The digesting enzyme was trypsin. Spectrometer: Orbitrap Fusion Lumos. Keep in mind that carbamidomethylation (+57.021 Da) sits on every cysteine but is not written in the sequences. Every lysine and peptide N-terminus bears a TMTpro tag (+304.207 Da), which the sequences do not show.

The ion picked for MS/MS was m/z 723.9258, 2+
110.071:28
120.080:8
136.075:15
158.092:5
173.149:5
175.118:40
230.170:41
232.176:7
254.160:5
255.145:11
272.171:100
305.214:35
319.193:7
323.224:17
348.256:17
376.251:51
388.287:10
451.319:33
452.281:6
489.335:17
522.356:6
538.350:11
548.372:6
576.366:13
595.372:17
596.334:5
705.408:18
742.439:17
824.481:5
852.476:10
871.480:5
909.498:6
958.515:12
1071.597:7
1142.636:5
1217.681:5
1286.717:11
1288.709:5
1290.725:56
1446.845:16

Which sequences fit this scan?
ALSEFGSK, 0.99

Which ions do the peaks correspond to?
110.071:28 n/a
120.080:8 Imm-F
136.075:15 n/a
158.092:5 n/a
173.149:5 n/a
175.118:40 n/a
230.170:41 n/a
232.176:7 n/a
254.160:5 n/a
255.145:11 n/a
272.171:100 n/a
305.214:35 whole tag
319.193:7 n/a
323.224:17 n/a
348.256:17 a1
376.251:51 b1
388.287:10 n/a
451.319:33 y1
452.281:6 n/a
489.335:17 b2
522.356:6 n/a
538.350:11 y2
548.372:6 a3
576.366:13 b3
595.372:17 y3
596.334:5 n/a
705.408:18 b4
742.439:17 y4
824.481:5 a5
852.476:10 b5
871.480:5 y5
909.498:6 b6
958.515:12 y6
1071.597:7 y7
1142.636:5 n/a
1217.681:5 n/a
1286.717:11 n/a
1288.709:5 n/a
1290.725:56 n/a
1446.845:16 p

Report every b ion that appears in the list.
b1, b2, b3, b4, b5 and b6.